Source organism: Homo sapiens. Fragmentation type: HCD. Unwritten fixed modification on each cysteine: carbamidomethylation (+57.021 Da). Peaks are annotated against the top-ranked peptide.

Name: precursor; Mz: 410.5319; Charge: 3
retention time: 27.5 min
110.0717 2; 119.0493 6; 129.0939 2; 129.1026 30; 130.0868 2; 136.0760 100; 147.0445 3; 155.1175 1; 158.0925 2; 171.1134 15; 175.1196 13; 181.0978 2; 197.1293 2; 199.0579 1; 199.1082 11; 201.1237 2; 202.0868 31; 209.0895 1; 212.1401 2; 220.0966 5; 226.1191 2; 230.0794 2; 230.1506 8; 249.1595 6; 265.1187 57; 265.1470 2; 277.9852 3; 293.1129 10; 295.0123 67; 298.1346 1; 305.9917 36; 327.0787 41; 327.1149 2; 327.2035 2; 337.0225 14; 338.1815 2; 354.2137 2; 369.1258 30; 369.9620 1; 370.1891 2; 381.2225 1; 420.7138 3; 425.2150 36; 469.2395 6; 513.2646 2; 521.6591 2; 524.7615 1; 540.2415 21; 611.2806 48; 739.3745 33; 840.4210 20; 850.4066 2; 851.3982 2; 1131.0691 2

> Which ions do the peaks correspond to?
175.1196: y1 +R
338.1815: y2 +Y
425.2150: y3 +S
540.2415: y4 +D
611.2806: y5 +A
739.3745: y6 +K
370.1891: y6(2+)
840.4210: y7 +T
420.7138: y7(2+)
469.2395: y8(2+) +P
293.1129: b2 +YE
158.0925: y1-NH3
524.7615: y9-H2O(2+)
265.1187: a2
171.1134: int(PT-CO)
181.0978: int(PT-H2O)
199.1082: int(PT)
212.1401: int(TK-H2O)
230.1506: int(TK)
327.2035: int(PTK)
513.2646: int(PTKAD)
136.0760: immonium Y

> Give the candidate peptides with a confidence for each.
YEPTKADSYR, firm

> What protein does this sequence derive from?
Ras-related protein Ral-A (RALA, P11233), residues 43 to 52 (other genes whose proteins hold it: 1).

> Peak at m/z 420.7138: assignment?
The peak at m/z 420.7138 comes from y7(2+), that is, the last 7 residues (TKADSYR), charge 2+.

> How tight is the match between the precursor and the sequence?
Since the calculated m/z is 410.5314, the error works out to +1.2 ppm.